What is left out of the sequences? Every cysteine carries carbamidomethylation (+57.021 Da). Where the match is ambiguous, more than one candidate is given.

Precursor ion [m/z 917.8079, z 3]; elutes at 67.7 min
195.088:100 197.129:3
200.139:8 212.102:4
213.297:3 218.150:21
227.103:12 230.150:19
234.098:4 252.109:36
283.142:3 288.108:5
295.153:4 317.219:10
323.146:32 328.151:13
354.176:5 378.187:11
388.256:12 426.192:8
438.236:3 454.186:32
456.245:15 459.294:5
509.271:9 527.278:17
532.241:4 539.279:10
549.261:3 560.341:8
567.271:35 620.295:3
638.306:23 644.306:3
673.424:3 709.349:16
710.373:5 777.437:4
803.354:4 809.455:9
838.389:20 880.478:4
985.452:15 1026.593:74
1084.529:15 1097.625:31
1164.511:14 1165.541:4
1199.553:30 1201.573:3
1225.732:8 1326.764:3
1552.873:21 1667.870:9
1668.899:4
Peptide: GHGAMIAAEFVDPETKAPNAALTAAVAK [very strong]
Modifications: none
Monoisotopic mass: 2750.4061 Da
Error: -1.6 ppm
Intensity explained: 85%
Protein match: 4-aminobutyrate aminotransferase (gabT, A0A4Y4B4Y3)
Annotated peaks: 218.150 [y2]; 317.219 [y3]; 388.256 [y4]; 459.294 [y5]; 230.150 [y5^2+]; 560.341 [y6]; 673.424 [y7]; 1026.593 [y11]; 1097.625 [y12]; 1225.732 [y13]; 1326.764 [y14]; 1552.873 [y16]; 195.088 [b2]; 252.109 [b3]; 323.146 [b4]; 454.186 [b5]; 567.271 [b6]; 638.306 [b7]; 709.349 [b8]; 838.389 [b9]; 985.452 [b10]; 1084.529 [b11]; 1199.553 [b12]; 200.139 [y2-18]; 234.098 [b3-18]; 549.261 [b6-18]; 620.295 [b7-18]; 295.153 [a4]; 426.192 [a5]; 539.279 [a6]; 212.102 [internal-PN]; 227.103 [internal-PE]; 283.142 [internal-APN]; 328.151 [internal-PET]; 354.176 [internal-APNA]; 456.245 [internal-PETK]

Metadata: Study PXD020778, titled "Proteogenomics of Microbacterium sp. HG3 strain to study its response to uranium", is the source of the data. The sample derives from Microbacterium sp. Sample details: strain: HG3. Protein digestion was performed with trypsin. Instrument of acquisition: Q Exactive HF.